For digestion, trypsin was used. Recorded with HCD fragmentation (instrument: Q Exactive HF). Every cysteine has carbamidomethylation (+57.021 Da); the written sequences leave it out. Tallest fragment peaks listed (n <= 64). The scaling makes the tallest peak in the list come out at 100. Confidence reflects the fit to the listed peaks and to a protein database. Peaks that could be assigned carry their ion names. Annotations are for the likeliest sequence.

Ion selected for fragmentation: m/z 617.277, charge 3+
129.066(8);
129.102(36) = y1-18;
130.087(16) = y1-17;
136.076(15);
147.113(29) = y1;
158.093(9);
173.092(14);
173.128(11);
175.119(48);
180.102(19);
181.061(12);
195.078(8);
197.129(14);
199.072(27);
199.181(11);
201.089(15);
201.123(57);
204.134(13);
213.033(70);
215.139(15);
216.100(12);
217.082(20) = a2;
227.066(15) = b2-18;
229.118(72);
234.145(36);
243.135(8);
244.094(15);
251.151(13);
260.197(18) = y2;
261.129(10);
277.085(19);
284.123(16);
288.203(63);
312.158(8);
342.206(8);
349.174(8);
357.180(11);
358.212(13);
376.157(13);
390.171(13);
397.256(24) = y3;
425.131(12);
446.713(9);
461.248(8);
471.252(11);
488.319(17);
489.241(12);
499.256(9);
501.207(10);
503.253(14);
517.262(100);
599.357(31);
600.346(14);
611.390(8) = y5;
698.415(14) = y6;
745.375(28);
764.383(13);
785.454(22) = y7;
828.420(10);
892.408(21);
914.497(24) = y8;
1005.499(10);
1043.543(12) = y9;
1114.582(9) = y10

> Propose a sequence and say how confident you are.
1) EDSEQM[+15.9949]AEESSTLHLK (prob. 99%)

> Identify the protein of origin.
Pre-mRNA-processing factor 17 (prp-17, O44729, Caenorhabditis elegans), residues 216 to 231.

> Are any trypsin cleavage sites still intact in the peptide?
None present.